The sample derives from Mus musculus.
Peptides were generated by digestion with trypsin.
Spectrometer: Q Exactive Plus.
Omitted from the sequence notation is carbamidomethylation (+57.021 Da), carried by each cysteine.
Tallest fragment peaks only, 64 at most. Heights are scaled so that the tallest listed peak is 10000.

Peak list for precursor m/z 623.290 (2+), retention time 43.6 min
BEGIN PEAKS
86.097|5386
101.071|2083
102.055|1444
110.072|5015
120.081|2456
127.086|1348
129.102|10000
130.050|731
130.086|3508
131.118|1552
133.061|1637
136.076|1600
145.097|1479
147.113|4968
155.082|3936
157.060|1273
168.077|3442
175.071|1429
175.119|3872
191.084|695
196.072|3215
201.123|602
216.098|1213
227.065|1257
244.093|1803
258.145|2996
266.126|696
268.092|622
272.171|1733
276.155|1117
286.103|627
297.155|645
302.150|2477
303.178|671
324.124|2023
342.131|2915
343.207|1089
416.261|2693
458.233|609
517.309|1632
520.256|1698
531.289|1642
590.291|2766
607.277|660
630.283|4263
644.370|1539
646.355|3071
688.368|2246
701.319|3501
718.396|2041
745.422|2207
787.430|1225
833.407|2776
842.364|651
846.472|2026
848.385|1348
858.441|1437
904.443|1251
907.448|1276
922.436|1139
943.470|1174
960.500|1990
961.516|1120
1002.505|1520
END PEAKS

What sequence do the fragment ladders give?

Precursor m/z = 623.290, charge = 2+, neutral mass = 1244.565 Da.

Start at 19.018 (water plus a proton) and follow the y series from the C-terminus:
y1 147.113: +128.095 = K
y2 276.155: +129.042 = E
y4 590.291: +314.136 = a gap that may be Q + W (this step gives no order)
y5 718.396: +128.105 = K
y6 833.407: +115.011 = D
y7 904.443: +71.036 = A
From the final y ion to the whole peptide (MH+): 341.13 = an unresolved gap

b ions read from the N-terminal end; the starting point is a proton (1.007):
b 342.131: +341.124 = an unresolved gap
b 842.364: +500.233 = an unresolved gap
Difference between MH+ less water and the last b ion: 385.20 = an unresolved gap

From b 842.364, y 590.291 and the neutral mass: 186.08 = W
From b 842.364, y 276.155 and the neutral mass: 128.06 = Q

So far the sequence reads [gap 341.124]ADKWQEK, with masses in place of the unread parts.

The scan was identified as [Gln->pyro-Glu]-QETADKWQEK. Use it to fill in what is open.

[Gln->pyro-Glu]-QET weighs 341.122, for the gap of 341.124.
Total: 1244.567 Da calculated, 1244.565 Da from the precursor.

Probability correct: 99%
Assignments: 101.07 imm(Q), 102.06 imm(E), 129.10 y1-H2O, 130.09 y1-NH3, 147.11 y1, 258.15 y2-H2O, 276.16 y2, 324.12 b3-H2O, 342.13 b3, 590.29 y4, 718.40 y5, 833.41 y6, 842.36 b7, 904.44 y7